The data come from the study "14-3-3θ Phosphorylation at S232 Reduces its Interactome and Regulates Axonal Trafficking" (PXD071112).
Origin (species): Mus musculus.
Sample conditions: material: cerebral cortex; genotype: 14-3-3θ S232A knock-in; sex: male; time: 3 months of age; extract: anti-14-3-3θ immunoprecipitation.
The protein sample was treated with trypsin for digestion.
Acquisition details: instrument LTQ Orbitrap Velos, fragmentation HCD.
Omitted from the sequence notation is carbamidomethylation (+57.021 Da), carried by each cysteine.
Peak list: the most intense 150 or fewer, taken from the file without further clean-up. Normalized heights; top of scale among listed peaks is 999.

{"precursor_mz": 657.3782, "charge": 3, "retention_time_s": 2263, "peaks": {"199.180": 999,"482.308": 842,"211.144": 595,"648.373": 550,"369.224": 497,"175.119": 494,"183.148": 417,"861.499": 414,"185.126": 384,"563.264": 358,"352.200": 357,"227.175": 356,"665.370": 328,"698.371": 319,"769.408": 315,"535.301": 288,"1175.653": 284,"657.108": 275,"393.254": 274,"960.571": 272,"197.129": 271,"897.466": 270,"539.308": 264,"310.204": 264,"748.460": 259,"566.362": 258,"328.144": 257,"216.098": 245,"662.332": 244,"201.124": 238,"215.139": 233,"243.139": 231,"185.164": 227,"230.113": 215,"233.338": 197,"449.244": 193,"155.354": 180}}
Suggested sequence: VGHQLIVNVLQATDLPPR (99%)
Calculated mass: 1969.1109 Da
Matched intensity: 38%
From protein: Regulating synaptic membrane exocytosis protein 1 (Rims1, Q99NE5)
Organism: Mus musculus
Observed mass: 1969.113 Da
Stretches of unproven order: V1-L5, V7-N8, T13-D14
Matched peaks:
175.119,y1
369.224,y3
482.308,y4
698.371,y6
769.408,y7
897.466,y8
449.244,y8 2+
535.301,b5
648.373,b6
861.499,b8
960.571,b9
352.200,y3-NH3